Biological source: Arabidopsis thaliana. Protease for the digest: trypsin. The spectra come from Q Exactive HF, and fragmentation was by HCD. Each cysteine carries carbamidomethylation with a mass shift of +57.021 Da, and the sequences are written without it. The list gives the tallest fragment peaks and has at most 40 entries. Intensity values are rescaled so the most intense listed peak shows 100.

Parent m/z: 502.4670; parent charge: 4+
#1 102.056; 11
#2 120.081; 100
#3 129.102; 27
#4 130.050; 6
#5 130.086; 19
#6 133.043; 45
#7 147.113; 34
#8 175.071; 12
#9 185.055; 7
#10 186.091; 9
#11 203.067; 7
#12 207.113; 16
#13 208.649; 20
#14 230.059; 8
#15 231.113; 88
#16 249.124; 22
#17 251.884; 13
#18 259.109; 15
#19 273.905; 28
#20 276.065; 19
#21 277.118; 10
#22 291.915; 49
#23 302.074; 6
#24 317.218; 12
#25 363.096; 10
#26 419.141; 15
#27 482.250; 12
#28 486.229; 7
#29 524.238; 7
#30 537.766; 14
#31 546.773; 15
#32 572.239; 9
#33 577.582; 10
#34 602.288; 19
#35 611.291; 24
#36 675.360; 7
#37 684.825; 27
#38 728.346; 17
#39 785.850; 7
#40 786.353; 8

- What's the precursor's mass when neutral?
  A neutral mass of 2005.839 Da follows from (m/z − 1.00728) × 4.

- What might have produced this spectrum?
  EFCDSFEECKKDDAVK (0.99)

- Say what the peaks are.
  102.06 is a1, 120.08 is F immonium, 129.10 is y1-H2O, 130.09 is y1-NH3, 133.04 is C(cam) immonium, 147.11 is y1, 175.07 is DS-CO internal, 185.06 is DS-H2O internal, 203.07 is DS internal, 249.12 is a2, 259.11 is b2-H2O, 276.07 is CD internal, 277.12 is b2, 317.22 is y3, 363.10 is CDS internal, 419.14 is b3-H2O, 482.25 is y8^2, 524.24 is y13^3, 537.77 is y9-H2O^2, 546.77 is y9^2, 577.58 is y14^3, 602.29 is y10-H2O^2, 611.29 is y10^2, 675.36 is y6, 684.83 is y11^2, 728.35 is y12^2, 785.85 is y13^2, 786.35 is y13^2 isotope

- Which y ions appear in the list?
  y1, y3, y6, y8, y9, y10, y11, y12, y13 and y14.

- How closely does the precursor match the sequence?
  The error is -0.4 ppm, given a calculated m/z of 502.4672.